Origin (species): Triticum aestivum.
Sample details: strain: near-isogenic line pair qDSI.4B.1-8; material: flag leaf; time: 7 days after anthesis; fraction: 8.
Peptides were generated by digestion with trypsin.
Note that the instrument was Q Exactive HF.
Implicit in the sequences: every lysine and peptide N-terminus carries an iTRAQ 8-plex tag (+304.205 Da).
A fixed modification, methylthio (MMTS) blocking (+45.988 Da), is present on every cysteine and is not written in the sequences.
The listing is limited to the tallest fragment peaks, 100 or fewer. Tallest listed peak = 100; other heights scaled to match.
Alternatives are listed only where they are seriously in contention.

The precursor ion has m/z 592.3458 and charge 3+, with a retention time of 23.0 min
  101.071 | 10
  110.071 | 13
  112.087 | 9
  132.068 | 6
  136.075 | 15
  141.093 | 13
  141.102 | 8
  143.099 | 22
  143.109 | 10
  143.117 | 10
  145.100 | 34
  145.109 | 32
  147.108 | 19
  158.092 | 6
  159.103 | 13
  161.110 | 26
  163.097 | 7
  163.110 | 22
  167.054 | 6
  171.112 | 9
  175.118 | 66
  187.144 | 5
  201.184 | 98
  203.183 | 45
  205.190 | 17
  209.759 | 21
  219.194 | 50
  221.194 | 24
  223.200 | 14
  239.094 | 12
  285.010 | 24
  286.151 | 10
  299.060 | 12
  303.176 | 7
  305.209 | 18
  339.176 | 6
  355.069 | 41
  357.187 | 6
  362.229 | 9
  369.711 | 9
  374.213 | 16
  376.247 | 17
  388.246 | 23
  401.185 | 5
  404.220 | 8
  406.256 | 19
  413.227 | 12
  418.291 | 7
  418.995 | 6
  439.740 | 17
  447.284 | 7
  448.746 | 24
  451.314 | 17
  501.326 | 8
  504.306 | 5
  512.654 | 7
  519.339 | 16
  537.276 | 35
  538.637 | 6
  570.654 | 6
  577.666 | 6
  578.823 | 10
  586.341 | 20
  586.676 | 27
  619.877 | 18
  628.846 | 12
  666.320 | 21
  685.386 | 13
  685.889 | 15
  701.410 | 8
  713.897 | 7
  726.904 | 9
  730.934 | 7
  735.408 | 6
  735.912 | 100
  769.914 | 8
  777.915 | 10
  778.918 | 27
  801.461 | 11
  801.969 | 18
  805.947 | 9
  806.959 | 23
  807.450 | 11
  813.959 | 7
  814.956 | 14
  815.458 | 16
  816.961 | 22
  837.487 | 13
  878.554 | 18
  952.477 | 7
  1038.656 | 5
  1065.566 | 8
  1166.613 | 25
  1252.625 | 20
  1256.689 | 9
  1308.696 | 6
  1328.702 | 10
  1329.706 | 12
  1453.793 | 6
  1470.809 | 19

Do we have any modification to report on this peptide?
No, there is none to report.

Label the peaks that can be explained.
175.118 is y1, 303.176 is y2, 374.213 is y3, 537.276 is y4, 666.320 is y5, 1256.689 is y8, 628.846 is y8++, 685.386 is y9++, 406.256 is b1, 519.339 is b2, 619.877 is b6++, 701.410 is b7++, 158.092 is y1-NH3, 286.151 is y2-NH3, 357.187 is y3-NH3, 501.326 is b2-H2O, 586.341 is prec-H2O+++, 586.676 is prec-NH3+++, 101.071 is Q immonium, 112.087 is R-NH3 immonium, 136.075 is Y immonium, 305.209 is tag ion, 685.889 is y9++ isotope

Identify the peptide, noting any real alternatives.
1) TLTGKEYAQR	99%

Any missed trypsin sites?
1, located after K5.

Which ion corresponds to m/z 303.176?
The peak at m/z 303.176 is the ion y2, which here means the last 2 residues (QR), charge 1+.